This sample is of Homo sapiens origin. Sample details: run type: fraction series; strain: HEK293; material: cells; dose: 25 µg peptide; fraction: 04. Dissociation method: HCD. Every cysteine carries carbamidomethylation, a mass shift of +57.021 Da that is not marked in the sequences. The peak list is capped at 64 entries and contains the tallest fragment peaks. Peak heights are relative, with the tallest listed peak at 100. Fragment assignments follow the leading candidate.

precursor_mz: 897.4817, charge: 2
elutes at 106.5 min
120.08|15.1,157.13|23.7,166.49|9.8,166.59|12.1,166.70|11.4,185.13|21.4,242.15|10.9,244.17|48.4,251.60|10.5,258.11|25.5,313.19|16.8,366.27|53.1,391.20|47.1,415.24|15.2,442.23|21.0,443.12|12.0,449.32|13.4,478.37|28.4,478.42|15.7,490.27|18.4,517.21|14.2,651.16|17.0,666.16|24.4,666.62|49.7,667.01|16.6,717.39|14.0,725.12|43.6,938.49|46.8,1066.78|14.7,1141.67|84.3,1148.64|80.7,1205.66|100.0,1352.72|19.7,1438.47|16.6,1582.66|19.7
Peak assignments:
ion	m/z
y(2) +PK	244.17
y(3) +M(ox)	391.20
y(4) +V	490.27
y(8)	938.49
y(10) +PI	1148.64
y(11) +G	1205.66
y(12) +F	1352.72
b(2) +AL	185.13
b(3) +Q	313.19
b(4) +E	442.23
a(2)	157.13
int. LQ	242.15
int. QE	258.11
int. FGPI	415.24
Imm-F	120.08
Ranking:
  ALQEFGPISYVVVM(ox)PK (prob. 99%)
Molecular formula: C84H132N18O23S; Error: +3.1 ppm; Share of listed intensity explained: 51%; Backbone bonds with an ion: 9 of 15; Order not shown by the fragments: A1-L2, P7-I8, S9-V12, P15-K16